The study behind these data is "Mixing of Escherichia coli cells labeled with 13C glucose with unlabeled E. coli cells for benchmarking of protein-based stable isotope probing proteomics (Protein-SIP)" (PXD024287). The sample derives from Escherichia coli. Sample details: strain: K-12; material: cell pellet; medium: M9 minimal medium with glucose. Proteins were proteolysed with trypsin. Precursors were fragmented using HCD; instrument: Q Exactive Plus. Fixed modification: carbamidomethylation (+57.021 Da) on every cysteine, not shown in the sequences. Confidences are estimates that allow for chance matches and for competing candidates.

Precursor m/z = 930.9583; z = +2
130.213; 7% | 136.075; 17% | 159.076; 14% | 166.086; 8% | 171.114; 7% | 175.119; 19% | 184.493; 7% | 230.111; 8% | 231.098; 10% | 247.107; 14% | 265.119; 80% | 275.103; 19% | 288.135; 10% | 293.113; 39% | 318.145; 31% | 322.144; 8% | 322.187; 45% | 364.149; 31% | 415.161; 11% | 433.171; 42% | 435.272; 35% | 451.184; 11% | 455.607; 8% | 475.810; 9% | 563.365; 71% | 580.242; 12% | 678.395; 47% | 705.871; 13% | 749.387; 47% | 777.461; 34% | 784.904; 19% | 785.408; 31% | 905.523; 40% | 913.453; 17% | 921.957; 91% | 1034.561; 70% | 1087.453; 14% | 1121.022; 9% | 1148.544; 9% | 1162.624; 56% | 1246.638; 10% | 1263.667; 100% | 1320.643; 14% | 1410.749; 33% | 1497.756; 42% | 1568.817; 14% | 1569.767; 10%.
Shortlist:
- EYASFTQEQVDKIFR, very strong
Modifications: none; Elemental formula: C84H125N21O27; Calculated monoisotopic mass: 1859.9054 Da; Share of listed intensity explained: 84%; Bonds covered: 13 of 14; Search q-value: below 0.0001
Annotation: 175.119 [y1]; 322.187 [y2]; 435.272 [y3]; 563.365 [y4]; 678.395 [y5]; 777.461 [y6]; 905.523 [y7]; 1034.561 [y8]; 1162.624 [y9]; 1263.667 [y10]; 1410.749 [y11]; 705.871 [y11^2]; 1497.756 [y12]; 749.387 [y12^2]; 1568.817 [y13]; 784.904 [y13^2]; 293.113 [b2]; 364.149 [b3]; 451.184 [b4]; 1246.638 [y10-NH3]; 275.103 [b2-H2O]; 433.171 [b4-H2O]; 580.242 [b5-H2O]; 265.119 [a2]; 921.957 [precursor-H2O^2]; 159.076 [int(AS)]; 230.111 [int(TQ)]; 136.075 [imm Y]; 785.408 [y13^2 isotope]